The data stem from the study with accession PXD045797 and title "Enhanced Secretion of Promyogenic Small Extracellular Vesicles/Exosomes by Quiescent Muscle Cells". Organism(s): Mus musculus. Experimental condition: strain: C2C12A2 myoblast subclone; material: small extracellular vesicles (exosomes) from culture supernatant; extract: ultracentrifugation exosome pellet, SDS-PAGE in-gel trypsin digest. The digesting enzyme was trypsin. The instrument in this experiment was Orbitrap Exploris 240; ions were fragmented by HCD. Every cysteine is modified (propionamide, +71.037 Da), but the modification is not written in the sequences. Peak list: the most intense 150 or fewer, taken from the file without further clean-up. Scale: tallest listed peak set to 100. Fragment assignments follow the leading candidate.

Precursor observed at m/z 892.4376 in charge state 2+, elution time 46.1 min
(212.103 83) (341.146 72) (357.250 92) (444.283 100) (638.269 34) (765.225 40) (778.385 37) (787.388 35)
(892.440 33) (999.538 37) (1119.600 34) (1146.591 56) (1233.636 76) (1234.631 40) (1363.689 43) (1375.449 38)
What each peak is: 212.103 int PN, 341.146 int PNE, 357.250 y3, 444.283 y4, 638.269 b6, 778.385 y13-H2O 2+, 787.388 y13 2+, 892.440 precursor 2+, 999.538 y8, 1146.591 y9, 1233.636 y10, 1234.631 y10 13C
Likeliest peptide: (pyro)-QVPNESFFNFFSPLK - 90%
Modifications: cyclisation to pyroglutamate on the N-terminus
Theoretical neutral mass: 1782.8617 Da
Mass error: -0.6 ppm
Backbone bonds with an ion: 6 of 14
Source protein: Nucleosome assembly protein 1-like 4 (Nap1l4, Q78ZA7)
Protein positions: 283-297
Protein's organism: Mus musculus
Order not fixed by the main ion series: Q1-V2, P3-E5, F8-F11, P13-K15